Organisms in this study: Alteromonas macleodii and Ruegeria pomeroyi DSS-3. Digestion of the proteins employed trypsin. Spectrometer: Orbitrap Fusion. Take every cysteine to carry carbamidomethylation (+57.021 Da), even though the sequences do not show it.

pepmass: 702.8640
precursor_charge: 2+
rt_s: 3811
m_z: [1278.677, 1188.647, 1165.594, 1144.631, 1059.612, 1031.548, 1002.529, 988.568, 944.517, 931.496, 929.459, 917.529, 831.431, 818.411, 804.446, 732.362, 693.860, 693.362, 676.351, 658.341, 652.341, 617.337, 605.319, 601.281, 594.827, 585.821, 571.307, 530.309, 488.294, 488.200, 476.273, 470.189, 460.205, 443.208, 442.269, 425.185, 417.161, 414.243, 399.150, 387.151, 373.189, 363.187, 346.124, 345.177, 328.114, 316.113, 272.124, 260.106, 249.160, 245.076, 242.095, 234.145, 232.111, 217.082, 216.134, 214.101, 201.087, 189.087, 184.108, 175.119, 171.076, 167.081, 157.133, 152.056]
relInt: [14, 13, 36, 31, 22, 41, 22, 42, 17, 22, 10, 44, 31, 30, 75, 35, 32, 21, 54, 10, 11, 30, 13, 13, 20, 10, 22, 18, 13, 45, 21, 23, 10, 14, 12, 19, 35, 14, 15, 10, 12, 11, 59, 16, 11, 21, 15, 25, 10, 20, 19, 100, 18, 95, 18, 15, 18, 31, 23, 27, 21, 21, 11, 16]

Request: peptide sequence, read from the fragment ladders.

The precursor, m/z 702.8640 with charge state 2+, has neutral mass 1403.713 Da.

y series, C-terminal residue first, counted from water plus a proton (19.018):
y2 234.145: +215.127 = a gap that could be K + S
y3 363.187: +129.042 = E
y4 476.273: +113.086 = L/I
y5 605.319: +129.046 = E
y6 676.351: +71.032 = A
y7 804.446: +128.095 = K
y8 917.529: +113.083 = L/I
y9 988.568: +71.039 = A
y10 1059.612: +71.044 = A
y11 1188.647: +129.035 = E
MH+ exceeds the last y ion by 216.07, corresponding to a gap that could be D + T, or E + S

In the b series, reading runs from the N-terminus and begins at a proton (1.007):
b2 217.082: +216.075 = a gap that could be D + T, or E + S
b3 346.124: +129.042 = E
b4 417.161: +71.037 = A
b5 488.200: +71.039 = A
b6 601.281: +113.081 = L/I
b? 929.459: +328.178 = a gap (residues unknown)

Partial sequence: (216.075 Da)EAALKAELE(215.127 Da). Any L could be I.

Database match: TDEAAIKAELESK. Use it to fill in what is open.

- TD: calculated 216.075, observed 216.075
- SK: calculated 215.127, observed 215.127
Calculated mass 1403.714 Da; observed 1403.713 Da.

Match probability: 99%
Identified fragments:
* 189.087 = a2
* 201.087 = internal EA
* 216.134 = y2-H2O
* 217.082 = b2
* 234.145 = y2
* 245.076 = internal DE
* 272.124 = internal EAA
* 316.113 = internal DEA
* 328.114 = b3-H2O
* 345.177 = y3-H2O
* 346.124 = b3
* 363.187 = y3
* 387.151 = internal DEAA
* 399.150 = b4-H2O
* 417.161 = b4
* 442.269 = internal IKAE
* 460.205 = a5
* 470.189 = b5-H2O
* 476.273 = y4
* 488.200 = b5
* 530.309 = y10^2+
* 585.821 = y11-H2O^2+
* 594.827 = y11^2+
* 601.281 = b6
* 605.319 = y5
* 652.341 = y12^2+
* 658.341 = y6-H2O
* 676.351 = y6
* 693.860 = precursor-H2O^2+
* 804.446 = y7
* 917.529 = y8
* 929.459 = b9
* 988.568 = y9
* 1059.612 = y10
* 1188.647 = y11